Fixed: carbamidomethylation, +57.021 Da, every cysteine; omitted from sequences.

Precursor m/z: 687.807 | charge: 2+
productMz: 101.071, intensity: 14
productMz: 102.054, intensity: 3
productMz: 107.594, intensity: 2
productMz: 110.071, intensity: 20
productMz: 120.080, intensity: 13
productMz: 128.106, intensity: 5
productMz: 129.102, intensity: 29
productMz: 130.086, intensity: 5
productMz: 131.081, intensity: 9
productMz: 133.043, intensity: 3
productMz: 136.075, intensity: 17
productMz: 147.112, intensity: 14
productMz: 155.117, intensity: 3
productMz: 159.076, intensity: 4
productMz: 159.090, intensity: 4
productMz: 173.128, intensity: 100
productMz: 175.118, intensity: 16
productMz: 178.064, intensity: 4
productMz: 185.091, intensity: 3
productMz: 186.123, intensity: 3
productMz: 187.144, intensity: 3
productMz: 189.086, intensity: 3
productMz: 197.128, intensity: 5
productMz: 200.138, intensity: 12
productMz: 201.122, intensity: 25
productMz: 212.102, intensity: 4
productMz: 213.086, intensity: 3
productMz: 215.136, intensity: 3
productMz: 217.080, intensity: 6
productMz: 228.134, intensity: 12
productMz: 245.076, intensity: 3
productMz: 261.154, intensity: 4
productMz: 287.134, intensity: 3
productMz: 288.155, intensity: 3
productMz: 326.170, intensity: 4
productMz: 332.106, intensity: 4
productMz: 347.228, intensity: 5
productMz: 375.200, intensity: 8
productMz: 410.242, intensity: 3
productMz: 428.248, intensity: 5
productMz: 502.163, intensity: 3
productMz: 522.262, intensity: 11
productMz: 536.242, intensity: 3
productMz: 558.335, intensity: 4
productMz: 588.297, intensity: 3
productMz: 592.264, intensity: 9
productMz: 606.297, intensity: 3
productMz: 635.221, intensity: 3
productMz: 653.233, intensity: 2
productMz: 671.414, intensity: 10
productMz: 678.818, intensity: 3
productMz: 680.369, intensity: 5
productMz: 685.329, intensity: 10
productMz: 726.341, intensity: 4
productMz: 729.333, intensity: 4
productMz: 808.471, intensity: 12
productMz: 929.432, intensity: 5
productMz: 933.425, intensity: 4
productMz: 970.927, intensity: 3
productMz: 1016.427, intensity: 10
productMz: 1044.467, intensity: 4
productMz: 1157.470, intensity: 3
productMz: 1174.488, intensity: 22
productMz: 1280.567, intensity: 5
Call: TVSASDEYFNNK
Assignment confidence: high, 90%
Modifications: none
Intensity explained: 57%
Backbone bonds with an ion: 8 of 11
From protein: Elongation factor Ts, mitochondrial (MEDL_53439, A0A8S3U5U0)
Peaks accounted for: 173.128 = a2; 129.102 = y1-H2O; 201.122 = b2; 1174.488 = y10; 136.075 = imm Y; 147.112 = y1; 120.080 = imm F; 522.262 = y4; 1016.427 = y8; 685.329 = y5; 131.081 = internal SA-CO; 375.200 = y3; 217.080 = internal DE-CO; 130.086 = y1-NH3; 159.076 = internal SA; 261.154 = y2; 332.106 = internal SDE; 102.054 = imm E; 678.818 = parent-H2O++; 288.155 = b3; 1157.470 = y10-NH3; 245.076 = internal DE

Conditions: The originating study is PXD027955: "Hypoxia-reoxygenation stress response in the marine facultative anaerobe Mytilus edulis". The sample was sourced from Mytilus edulis. Sample details: material: digestive gland mitochondria; extract: phosphoprotein enrichment; treatment: normoxic control. The protein sample was treated with trypsin for digestion. What were the spectra measured on? Q Exactive.